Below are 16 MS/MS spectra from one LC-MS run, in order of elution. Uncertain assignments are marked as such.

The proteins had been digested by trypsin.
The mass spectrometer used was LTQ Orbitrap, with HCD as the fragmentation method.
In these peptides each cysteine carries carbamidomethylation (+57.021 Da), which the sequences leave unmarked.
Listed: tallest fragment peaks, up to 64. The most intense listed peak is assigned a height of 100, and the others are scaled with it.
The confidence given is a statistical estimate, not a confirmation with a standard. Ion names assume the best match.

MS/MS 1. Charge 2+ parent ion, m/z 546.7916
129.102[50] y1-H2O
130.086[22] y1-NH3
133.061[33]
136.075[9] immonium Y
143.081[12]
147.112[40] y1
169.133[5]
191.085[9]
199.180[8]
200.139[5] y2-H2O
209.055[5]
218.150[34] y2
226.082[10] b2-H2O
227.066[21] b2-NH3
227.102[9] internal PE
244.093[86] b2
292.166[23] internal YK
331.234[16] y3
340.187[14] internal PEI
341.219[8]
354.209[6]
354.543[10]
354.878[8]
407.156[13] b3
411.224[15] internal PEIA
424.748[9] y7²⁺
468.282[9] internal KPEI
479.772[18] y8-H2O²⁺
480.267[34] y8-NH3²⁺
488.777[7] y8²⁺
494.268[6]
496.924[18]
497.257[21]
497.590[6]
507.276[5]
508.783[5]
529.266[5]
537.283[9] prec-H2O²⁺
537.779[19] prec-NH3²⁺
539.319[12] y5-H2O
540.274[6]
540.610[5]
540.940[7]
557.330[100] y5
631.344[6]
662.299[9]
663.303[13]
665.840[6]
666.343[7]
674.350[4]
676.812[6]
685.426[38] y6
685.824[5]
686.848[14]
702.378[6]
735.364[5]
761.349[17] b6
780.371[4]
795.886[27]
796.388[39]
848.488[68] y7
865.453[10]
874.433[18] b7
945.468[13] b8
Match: DQYKPEIAK isolated at M+1
Match confidence: 0.99
Close rivals: nothing close
Chemical formula: C49H78N12O16; Theoretical neutral mass: 1090.5659 Da; Bond coverage: 7 of 8; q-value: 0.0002; Order taken from the database: P5-E6

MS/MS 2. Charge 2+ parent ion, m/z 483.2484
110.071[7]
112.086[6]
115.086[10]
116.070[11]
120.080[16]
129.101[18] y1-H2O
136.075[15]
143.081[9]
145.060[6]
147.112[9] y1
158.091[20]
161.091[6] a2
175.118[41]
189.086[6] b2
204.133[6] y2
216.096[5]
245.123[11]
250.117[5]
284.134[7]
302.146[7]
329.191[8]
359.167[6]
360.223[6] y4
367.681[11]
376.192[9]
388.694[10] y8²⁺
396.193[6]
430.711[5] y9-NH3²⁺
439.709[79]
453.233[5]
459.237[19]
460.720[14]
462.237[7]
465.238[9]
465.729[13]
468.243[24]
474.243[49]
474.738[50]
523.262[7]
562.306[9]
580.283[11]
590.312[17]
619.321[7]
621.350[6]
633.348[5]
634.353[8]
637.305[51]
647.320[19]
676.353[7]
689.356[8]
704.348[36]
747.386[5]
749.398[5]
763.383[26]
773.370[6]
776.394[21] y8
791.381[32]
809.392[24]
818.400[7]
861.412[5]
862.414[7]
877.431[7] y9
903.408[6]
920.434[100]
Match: STGEVMGVGK isolated at M+1
Match confidence: 0.50
Close rivals: anything else, probability 0.50

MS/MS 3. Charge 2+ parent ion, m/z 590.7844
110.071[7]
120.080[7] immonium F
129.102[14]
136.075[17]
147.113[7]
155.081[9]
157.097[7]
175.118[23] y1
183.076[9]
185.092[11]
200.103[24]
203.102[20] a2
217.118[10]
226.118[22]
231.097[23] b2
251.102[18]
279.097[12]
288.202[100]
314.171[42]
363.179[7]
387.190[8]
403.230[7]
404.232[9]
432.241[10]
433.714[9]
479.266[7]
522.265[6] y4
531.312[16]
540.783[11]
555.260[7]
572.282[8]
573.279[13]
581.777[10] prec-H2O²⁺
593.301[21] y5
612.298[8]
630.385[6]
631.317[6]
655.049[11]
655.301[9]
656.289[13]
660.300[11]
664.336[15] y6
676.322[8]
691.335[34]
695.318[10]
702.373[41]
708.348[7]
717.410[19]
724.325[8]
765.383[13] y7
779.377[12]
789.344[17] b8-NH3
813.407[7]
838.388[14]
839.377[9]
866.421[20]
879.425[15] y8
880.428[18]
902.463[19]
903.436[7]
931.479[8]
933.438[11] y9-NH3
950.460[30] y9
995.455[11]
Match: TEANTAAFEAR
Match confidence: 0.99
Close rivals: nothing close
Chemical formula: C49H77N15O19; Theoretical neutral mass: 1179.5520 Da; Mass error: +1.9 ppm; Bond coverage: 7 of 10; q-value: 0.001; Order taken from the database: T1-E2, F8-A10

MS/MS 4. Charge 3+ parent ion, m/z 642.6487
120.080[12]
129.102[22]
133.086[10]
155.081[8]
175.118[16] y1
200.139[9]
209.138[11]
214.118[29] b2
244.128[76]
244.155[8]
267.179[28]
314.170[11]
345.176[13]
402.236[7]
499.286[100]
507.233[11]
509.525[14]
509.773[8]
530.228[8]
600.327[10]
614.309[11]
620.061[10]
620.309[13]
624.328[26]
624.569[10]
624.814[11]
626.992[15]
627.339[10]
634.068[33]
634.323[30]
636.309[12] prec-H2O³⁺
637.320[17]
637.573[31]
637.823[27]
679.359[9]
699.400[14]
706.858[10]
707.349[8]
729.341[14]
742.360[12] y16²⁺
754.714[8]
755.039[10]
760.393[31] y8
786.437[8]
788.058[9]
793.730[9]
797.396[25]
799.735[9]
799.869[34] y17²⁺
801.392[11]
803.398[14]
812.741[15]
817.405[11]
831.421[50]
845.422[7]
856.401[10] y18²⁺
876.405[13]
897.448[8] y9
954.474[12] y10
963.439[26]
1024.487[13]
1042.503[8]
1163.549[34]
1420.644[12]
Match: VNIN(deam)GGACALGHPLGSSGSR isolated at M+1
Match confidence: 0.85
Close rivals: anything else, probability 0.15
Chemical formula: C78H129N27O28S; Theoretical neutral mass: 1923.9221 Da; Bond coverage: 7 of 19; Order taken from the database: V1-N2, G5-L10, P13-S19

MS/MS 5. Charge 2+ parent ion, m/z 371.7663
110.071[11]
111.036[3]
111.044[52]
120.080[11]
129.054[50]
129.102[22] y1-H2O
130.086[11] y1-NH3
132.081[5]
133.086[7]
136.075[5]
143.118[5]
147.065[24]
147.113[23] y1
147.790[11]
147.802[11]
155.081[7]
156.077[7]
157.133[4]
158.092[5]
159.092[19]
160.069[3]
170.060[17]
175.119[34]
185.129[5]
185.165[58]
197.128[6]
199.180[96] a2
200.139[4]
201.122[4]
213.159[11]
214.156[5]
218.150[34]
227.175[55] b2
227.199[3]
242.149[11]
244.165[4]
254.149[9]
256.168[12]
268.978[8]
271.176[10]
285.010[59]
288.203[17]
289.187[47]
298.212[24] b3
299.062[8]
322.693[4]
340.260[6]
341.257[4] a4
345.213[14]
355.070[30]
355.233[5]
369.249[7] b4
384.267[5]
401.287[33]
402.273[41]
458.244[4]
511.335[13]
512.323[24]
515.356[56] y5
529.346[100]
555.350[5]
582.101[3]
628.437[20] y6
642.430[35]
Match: LIAALLK isolated at M+1
Match confidence: 0.50
Close rivals: ILALLAK isolated at M+1, probability 0.45
More than one peptide fits the precursor and some of the fragments.

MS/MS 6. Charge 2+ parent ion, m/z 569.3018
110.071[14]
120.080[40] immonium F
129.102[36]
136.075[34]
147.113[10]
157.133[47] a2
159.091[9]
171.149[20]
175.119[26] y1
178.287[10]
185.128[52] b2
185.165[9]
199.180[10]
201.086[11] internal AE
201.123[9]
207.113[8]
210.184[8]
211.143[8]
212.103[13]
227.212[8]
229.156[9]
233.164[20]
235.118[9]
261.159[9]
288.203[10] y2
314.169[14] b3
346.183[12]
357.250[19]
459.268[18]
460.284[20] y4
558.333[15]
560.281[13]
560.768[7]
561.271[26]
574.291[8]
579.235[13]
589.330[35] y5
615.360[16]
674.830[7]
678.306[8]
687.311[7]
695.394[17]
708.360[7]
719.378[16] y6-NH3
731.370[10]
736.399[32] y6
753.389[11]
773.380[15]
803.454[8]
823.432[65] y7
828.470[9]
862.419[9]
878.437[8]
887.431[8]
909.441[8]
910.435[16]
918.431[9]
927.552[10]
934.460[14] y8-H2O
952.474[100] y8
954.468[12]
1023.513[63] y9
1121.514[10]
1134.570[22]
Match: IAESFETALR isolated at M+1
Match confidence: 0.99
Close rivals: nothing close
Chemical formula: C50H81N13O17; Theoretical neutral mass: 1135.5873 Da; Bond coverage: 8 of 9; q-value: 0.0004; Order taken from the database: T7-A8

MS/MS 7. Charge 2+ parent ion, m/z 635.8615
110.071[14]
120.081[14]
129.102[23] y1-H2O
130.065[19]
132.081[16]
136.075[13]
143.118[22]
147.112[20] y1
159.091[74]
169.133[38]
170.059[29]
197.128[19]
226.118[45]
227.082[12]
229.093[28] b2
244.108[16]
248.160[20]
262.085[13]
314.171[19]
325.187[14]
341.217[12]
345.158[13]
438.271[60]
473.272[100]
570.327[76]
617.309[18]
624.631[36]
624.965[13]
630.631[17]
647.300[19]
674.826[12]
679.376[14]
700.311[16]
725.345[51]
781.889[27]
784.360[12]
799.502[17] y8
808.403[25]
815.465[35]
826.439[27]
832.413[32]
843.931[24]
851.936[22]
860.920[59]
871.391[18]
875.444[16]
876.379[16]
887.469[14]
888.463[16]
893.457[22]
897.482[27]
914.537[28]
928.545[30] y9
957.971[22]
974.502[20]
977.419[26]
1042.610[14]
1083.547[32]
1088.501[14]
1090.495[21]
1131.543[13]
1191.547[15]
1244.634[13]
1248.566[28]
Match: NNIEAVNLALAK isolated at M+1
Match confidence: 0.35
Close rivals: IGGDLPKGRETK, probability 0.10; anything else, probability 0.55
More than one peptide fits the precursor and some of the fragments.

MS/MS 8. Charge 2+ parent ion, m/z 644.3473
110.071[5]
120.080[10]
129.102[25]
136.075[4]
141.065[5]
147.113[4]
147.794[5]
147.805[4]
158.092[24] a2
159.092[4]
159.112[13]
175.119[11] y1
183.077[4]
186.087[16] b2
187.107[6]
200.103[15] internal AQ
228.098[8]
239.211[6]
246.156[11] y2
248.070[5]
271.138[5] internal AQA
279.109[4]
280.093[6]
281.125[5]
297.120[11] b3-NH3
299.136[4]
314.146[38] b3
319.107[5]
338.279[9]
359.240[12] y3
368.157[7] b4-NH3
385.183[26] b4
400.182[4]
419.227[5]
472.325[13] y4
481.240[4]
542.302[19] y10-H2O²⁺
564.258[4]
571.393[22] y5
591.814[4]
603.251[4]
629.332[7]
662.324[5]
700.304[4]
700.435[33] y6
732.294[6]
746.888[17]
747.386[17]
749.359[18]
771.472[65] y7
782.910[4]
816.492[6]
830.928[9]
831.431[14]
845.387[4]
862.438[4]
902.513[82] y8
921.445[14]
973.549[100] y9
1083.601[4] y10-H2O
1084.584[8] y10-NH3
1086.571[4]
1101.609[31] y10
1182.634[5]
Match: NAQAMAEVLIAR isolated at M+1
Match confidence: 0.99
Close rivals: nothing close
Chemical formula: C54H95N17O17S; Theoretical neutral mass: 1285.6813 Da; Bond coverage: 10 of 11; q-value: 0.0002; Order taken from the database: N1-A2

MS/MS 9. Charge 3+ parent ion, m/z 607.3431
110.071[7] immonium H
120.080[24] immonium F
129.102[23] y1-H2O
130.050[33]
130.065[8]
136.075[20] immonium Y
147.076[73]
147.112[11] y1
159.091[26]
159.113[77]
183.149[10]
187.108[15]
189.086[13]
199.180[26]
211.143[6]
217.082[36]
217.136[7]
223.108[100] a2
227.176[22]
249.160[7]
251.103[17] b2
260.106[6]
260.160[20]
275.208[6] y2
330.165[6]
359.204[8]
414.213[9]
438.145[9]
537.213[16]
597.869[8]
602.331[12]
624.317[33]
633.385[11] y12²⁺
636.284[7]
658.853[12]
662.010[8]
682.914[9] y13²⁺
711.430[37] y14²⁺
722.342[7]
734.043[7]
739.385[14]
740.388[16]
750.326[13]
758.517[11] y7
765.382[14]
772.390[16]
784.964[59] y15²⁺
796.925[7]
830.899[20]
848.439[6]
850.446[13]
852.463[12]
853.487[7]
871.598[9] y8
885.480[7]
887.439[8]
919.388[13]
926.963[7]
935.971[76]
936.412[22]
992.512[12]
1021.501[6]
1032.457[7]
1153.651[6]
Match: SYFGVDAAHIVVATLKK isolated at M+1
Match confidence: 0.99
Close rivals: nothing close
Chemical formula: C85H135N21O23; Theoretical neutral mass: 1818.0040 Da; Bond coverage: 8 of 16; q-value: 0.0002; Order taken from the database: S1-Y2, D6-H9, V11-L15

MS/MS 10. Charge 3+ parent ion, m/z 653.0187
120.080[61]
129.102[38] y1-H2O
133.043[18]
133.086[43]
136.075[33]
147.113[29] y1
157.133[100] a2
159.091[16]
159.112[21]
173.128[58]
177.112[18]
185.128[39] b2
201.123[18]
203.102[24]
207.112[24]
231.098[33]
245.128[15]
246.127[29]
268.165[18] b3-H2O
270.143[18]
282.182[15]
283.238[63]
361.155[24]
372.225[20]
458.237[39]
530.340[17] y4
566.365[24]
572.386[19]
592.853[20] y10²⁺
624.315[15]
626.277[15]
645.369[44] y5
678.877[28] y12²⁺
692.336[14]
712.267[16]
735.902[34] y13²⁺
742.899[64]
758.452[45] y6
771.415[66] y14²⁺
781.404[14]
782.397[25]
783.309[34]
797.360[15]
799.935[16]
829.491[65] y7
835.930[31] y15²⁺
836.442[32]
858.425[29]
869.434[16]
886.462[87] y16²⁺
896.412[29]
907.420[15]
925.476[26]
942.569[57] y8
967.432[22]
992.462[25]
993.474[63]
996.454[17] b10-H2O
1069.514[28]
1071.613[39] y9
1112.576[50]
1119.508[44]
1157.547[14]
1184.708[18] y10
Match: ALTEANGDIELAIDNLRK isolated at M+1
Match confidence: 0.99
Close rivals: nothing close
Chemical formula: C83H142N24O30; Theoretical neutral mass: 1955.0324 Da; Bond coverage: 13 of 17; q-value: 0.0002; Order taken from the database: A1-L2, G7-D8, N15-R17

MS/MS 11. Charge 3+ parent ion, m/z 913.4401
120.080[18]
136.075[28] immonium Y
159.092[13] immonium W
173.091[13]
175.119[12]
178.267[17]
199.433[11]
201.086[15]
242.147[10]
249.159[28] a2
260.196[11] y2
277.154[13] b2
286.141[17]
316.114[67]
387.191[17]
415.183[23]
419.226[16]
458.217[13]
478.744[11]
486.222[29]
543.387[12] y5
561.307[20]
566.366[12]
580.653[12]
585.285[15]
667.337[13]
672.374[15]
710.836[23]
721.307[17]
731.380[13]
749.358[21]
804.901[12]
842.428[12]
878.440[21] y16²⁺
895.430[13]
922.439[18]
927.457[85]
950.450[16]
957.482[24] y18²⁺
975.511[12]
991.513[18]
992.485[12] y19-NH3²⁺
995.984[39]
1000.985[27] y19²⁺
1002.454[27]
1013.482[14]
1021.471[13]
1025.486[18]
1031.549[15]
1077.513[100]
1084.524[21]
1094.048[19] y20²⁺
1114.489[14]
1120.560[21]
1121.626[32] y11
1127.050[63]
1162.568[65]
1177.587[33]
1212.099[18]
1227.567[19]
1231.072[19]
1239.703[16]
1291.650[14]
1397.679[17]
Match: IYSGEWSGTMCLTEPHAGTDLGIIK isolated at M+2
Match confidence: 0.90
Close rivals: nothing close
Chemical formula: C120H186N30O39S2; Theoretical neutral mass: 2735.2935 Da; Bond coverage: 8 of 24; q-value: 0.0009; Order taken from the database: I1-Y2, S3-E5, G8-T9, M10-E14, P15-D20, L21-I23, I24-K25

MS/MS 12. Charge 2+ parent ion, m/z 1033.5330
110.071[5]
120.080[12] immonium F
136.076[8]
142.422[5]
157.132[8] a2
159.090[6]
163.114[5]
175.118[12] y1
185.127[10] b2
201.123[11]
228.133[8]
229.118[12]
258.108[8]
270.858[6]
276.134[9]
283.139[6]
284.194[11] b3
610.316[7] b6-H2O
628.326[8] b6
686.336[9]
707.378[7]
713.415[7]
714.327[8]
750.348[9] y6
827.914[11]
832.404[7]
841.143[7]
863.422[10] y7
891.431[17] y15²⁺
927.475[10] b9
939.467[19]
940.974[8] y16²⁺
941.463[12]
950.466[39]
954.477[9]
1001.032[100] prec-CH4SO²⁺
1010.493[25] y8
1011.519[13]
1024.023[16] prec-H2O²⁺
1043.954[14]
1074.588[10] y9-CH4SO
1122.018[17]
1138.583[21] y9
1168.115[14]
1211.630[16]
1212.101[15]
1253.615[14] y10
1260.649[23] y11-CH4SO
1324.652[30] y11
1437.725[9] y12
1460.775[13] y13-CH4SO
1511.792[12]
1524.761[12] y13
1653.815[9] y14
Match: ALVQESIADKFLEM(ox)AVER isolated at M+1
Match confidence: 0.99
Close rivals: nothing close
Chemical formula: C90H149N23O30S; Theoretical neutral mass: 2064.0561 Da; Bond coverage: 12 of 17; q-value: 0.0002; Order taken from the database: A1-L2, E13-E17

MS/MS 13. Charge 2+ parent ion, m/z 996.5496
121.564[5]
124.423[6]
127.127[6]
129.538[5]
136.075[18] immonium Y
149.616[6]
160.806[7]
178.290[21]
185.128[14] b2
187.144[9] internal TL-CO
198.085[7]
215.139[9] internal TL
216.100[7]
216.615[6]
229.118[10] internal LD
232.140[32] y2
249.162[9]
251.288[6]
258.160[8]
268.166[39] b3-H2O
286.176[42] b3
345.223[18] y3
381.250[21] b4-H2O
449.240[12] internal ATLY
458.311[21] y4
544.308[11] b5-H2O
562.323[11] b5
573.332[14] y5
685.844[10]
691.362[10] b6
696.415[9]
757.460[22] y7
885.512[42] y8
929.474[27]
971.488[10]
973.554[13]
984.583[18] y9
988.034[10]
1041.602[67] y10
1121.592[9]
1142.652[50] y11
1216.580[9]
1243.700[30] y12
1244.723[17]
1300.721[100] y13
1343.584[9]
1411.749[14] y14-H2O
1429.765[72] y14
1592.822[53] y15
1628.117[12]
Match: IATLYEGTTGVQALDLIGR isolated at M+1
Match confidence: 0.99
Close rivals: nothing close
Chemical formula: C88H147N23O29; Theoretical neutral mass: 1990.0735 Da; Bond coverage: 15 of 18; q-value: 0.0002; Order taken from the database: I1-A2, A13-L14, G18-R19

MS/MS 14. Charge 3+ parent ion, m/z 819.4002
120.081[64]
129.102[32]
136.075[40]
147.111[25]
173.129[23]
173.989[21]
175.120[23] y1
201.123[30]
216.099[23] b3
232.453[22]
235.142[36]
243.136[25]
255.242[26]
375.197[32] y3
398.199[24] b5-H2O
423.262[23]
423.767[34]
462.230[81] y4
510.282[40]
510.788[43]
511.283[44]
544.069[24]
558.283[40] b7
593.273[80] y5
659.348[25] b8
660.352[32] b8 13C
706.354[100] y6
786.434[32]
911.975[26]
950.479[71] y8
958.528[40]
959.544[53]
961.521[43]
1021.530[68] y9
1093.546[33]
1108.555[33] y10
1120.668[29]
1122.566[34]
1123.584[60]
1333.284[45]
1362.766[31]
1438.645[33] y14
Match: GGTVTAATSSALSDGASAMLLMSAER isolated at M+1
Match confidence: 0.90
Close rivals: nothing close
Chemical formula: C99H171N29O39S2; Theoretical neutral mass: 2454.1730 Da; Bond coverage: 12 of 25; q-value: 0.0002; Order taken from the database: G1-T3, V4-A7, S9-L12, S13-A16, M19-L20, A24-E25

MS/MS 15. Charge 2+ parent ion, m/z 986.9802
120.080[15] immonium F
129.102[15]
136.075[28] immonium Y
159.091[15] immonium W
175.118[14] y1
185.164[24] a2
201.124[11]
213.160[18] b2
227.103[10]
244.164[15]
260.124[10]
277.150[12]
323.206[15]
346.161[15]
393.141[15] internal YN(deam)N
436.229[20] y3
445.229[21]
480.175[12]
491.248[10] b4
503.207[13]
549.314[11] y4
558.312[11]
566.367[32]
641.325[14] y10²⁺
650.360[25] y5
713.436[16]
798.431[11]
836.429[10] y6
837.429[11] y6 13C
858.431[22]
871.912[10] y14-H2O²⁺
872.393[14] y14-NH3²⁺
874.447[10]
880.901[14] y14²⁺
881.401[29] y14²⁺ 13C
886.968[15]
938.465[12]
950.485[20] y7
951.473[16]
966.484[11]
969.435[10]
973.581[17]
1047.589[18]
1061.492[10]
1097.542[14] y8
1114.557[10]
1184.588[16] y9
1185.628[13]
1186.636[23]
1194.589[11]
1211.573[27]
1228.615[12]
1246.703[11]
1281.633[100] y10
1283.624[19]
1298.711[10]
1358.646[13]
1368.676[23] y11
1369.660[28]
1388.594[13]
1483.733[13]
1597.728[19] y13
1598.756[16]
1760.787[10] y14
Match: LVYN(deam)NSPSFNWTLNFR
Match confidence: 0.95
Close rivals: nothing close
Chemical formula: C92H129N23O26; Theoretical neutral mass: 1971.9479 Da; Mass error: -1.0 ppm; Bond coverage: 13 of 15; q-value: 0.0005; Order taken from the database: L1-V2, N14-F15

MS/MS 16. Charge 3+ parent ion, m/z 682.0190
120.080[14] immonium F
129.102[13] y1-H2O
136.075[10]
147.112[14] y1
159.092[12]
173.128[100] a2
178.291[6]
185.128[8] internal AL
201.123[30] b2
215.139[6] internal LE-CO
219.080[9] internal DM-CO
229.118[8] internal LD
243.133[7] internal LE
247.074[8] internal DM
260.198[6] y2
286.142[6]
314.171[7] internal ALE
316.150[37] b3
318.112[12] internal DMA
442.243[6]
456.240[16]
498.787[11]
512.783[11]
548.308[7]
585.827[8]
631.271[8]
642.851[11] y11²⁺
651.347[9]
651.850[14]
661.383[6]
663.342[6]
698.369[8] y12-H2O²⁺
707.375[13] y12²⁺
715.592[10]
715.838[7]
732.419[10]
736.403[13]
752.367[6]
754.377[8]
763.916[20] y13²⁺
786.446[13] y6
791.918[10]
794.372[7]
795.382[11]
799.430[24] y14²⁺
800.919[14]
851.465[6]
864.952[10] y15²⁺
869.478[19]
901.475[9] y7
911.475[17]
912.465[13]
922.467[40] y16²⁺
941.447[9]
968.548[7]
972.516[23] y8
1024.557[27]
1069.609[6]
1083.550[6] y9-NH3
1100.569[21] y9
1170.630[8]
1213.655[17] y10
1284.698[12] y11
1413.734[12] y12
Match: SLDMALEALQADHEFLLK
Match confidence: 0.99
Close rivals: nothing close
Chemical formula: C91H146N22O29S; Theoretical neutral mass: 2043.0347 Da; Mass error: +0.2 ppm; Bond coverage: 13 of 17; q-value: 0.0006; Order taken from the database: S1-L2, H13-L16